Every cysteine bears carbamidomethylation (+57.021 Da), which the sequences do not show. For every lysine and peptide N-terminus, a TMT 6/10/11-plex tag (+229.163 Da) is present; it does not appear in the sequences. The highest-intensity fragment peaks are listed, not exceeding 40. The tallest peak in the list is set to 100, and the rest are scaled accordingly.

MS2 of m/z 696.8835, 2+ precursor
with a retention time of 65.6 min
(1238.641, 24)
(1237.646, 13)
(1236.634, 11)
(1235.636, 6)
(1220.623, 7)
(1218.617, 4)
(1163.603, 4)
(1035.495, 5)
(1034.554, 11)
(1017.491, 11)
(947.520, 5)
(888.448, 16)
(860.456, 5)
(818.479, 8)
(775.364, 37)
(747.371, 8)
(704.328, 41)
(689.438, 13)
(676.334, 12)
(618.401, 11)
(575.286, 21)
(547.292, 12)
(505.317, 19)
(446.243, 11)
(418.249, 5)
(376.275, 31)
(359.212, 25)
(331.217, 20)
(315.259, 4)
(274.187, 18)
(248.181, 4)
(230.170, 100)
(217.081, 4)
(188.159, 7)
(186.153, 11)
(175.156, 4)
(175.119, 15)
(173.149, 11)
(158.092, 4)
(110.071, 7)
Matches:
#1 ESEEALQ(deam)K, 99%
Modified residues: deamidation on Q7; Precursor error: -1.8 ppm; Matched intensity: 73%; Bond coverage: 7 of 7; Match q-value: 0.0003; Protein: Ribosome-binding protein 1 (RRBP1, Q9P2E9); Order not shown by the fragments: none
Peaks accounted for:
(1238.641, 24) (?)
(1237.646, 13) (?)
(1236.634, 11) (?)
(1235.636, 6) (?)
(1220.623, 7) (?)
(1218.617, 4) (?)
(1163.603, 4) (?)
(1035.495, 5) (?)
(1034.554, 11) (y7)
(1017.491, 11) (b7)
(947.520, 5) (y6)
(888.448, 16) (b6)
(860.456, 5) (a6)
(818.479, 8) (y5)
(775.364, 37) (b5)
(747.371, 8) (a5)
(704.328, 41) (b4)
(689.438, 13) (y4)
(676.334, 12) (a4)
(618.401, 11) (y3)
(575.286, 21) (b3)
(547.292, 12) (a3)
(505.317, 19) (y2)
(446.243, 11) (b2)
(418.249, 5) (a2)
(376.275, 31) (y1)
(359.212, 25) (b1)
(331.217, 20) (a1)
(315.259, 4) (?)
(274.187, 18) (?)
(248.181, 4) (?)
(230.170, 100) (whole tag)
(217.081, 4) (internal SE)
(188.159, 7) (?)
(186.153, 11) (?)
(175.156, 4) (?)
(175.119, 15) (?)
(173.149, 11) (?)
(158.092, 4) (?)
(110.071, 7) (?)

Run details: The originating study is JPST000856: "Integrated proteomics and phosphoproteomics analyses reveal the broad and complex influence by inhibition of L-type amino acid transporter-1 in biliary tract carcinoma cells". Species: Homo sapiens. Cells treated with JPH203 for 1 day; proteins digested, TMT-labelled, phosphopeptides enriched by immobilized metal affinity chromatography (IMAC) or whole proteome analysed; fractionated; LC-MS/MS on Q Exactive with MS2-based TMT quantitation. Conditions of this sample: strain: HuCCT1; material: biliary tract cancer cells; extract: whole proteome. Proteolytic enzyme: trypsin. Tandem mass spectra were obtained on Q Exactive.